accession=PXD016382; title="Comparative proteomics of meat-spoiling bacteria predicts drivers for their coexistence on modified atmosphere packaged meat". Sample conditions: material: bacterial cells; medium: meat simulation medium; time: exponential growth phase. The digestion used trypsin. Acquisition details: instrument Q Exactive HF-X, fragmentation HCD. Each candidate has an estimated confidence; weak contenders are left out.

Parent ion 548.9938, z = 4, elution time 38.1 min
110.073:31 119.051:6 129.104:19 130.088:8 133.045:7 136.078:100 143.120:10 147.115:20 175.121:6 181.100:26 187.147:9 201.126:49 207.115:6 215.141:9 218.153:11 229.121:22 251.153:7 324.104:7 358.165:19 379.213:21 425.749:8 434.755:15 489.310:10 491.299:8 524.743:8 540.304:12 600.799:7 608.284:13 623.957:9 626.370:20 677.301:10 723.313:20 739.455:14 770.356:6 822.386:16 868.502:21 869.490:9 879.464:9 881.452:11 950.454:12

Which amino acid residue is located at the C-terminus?
Arginine, i.e. R.

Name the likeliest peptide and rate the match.
YC[Carbamidomethyl]GIC[Carbamidomethyl]HSDIHQVDNDFGR
P(correct): 99%

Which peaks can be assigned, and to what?
- 136.078: immonium Y
- 110.073: immonium H
- 379.213: y3
- 723.313: y6
- 822.386: y7
- 608.284: y5
- 950.454: y8
- 677.301: y17^3+
- 623.957: y16^3+
- 600.799: y10^2+
- 133.045: immonium C(cam)
- 324.104: b2
- 770.356: y13^2+
- 175.121: y1

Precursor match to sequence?
The mass error is +13.5 ppm, as the calculated m/z is 548.9864.

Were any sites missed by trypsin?
No missed sites.